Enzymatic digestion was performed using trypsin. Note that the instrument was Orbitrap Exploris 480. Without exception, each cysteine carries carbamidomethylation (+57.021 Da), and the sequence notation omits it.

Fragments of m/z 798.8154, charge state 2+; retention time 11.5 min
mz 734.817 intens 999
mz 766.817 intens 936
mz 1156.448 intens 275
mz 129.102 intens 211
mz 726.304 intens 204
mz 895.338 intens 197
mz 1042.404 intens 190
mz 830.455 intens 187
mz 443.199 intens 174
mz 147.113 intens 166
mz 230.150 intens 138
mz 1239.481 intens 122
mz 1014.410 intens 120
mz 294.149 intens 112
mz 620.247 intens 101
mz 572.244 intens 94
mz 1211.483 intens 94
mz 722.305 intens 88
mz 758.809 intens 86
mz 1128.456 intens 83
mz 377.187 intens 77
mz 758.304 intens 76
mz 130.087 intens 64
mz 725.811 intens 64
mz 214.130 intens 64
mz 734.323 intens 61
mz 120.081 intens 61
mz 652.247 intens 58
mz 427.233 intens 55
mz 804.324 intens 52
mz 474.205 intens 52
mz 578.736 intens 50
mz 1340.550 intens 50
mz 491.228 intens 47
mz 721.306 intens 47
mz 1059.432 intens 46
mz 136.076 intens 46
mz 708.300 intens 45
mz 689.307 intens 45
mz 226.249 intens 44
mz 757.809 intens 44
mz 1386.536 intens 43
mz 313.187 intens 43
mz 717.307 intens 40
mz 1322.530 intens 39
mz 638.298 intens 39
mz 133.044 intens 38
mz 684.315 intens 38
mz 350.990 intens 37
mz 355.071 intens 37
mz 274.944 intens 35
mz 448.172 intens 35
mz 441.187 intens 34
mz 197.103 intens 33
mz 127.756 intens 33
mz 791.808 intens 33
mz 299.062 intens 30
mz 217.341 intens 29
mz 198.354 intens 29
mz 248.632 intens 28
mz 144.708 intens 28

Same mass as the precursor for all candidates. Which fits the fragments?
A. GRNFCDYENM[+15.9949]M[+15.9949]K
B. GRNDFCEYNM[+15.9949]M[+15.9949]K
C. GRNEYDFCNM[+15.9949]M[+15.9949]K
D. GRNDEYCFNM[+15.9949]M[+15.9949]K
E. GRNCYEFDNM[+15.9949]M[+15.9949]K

The answer is D.

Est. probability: 0.99
Peaks accounted for: 120.081: immonium F, 129.102: y1-H2O, 130.087: y1-NH3, 133.044: immonium C(cam), 136.076: immonium Y, 147.113: y1, 197.103: b2-NH3, 214.130: b2, 230.150: y2-CH4SO, 294.149: y2, 377.187: y3-CH4SO, 441.187: y3, 443.199: b4, 448.172: b7²⁺, 491.228: y4-CH4SO, 572.244: b5, 638.298: y5-CH4SO, 652.247: b10²⁺, 766.817: prec-CH4SO²⁺, 895.338: b7, 1014.410: a8, 1042.404: b8, 1128.456: a9, 1156.448: b9, 1239.481: b10-CH4SO